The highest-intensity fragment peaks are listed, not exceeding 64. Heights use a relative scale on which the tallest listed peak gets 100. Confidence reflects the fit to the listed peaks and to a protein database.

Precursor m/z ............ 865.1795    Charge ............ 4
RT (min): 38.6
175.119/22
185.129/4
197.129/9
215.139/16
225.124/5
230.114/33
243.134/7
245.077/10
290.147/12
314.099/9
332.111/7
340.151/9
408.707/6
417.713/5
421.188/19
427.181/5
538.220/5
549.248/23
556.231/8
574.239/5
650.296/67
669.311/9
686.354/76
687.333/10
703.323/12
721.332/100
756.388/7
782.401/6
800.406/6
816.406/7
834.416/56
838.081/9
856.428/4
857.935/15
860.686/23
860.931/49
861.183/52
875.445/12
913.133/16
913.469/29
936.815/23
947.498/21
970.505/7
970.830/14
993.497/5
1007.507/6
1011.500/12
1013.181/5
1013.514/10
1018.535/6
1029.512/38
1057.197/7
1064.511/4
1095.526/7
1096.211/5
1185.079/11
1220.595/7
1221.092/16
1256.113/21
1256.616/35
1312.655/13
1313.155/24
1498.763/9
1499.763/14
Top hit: EIDESLIFYKKWELEAC(cam)VDAALLATQMDR (very strong, 99%)
PTMs: carbamidomethylation on C17
Molecular formula: C154H241N37O49S2
Theoretical neutral mass: 3456.6945 Da
Bond coverage: 13 of 28
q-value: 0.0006
Taxon: Homo sapiens
Observed mass: 3456.689 Da
Stretches of unproven order: E1-I2, D3-S5, F8-D19
Fragment assignments:
y6: 721.33
y5: 650.30
y7: 834.42
precursor-NH3⁴⁺ isotope: 861.18
precursor-NH3⁴⁺: 860.93
b21²⁺ isotope: 1256.62
internal-TQ: 230.11
b23³⁺ isotope: 913.47
b22²⁺ isotope: 1313.16
y4: 549.25
precursor-H2O⁴⁺: 860.69
b24³⁺: 936.82
y1: 175.12
b21²⁺: 1256.11
y8: 947.50
y3: 421.19
a2: 215.14
b23³⁺: 913.13
b20²⁺ isotope: 1221.09
b25³⁺ isotope: 970.83
b22²⁺: 1312.66
y2: 290.15
y6-H2O: 703.32
b22³⁺: 875.45
b19²⁺: 1185.08
b26³⁺ isotope: 1013.51
internal-DE: 245.08
internal-DES-H2O: 314.10
b3-H2O: 340.15
b6-H2O: 669.31
b5-H2O: 556.23
b20²⁺: 1220.60
b25³⁺: 970.51
y7-H2O: 816.41
b2: 243.13
internal-DES: 332.11
b7: 800.41
y9: 1018.54
y7-H2O²⁺: 408.71
b7-H2O: 782.40
b5: 574.24
b2-H2O: 225.12
b26³⁺: 1013.18
y7²⁺: 417.71
internal-AL: 185.13

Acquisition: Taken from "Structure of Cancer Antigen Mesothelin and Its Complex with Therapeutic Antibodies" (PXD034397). The origin of the sample is Homo sapiens. Conditions of this sample: material: A431/H9 cell-shed mesothelin, purified; strain: A431/H9 (MSLN-transfected A431); extract: affinity purified, trypsin digest. The proteins underwent trypsin digestion. Acquisition was done on Orbitrap Fusion.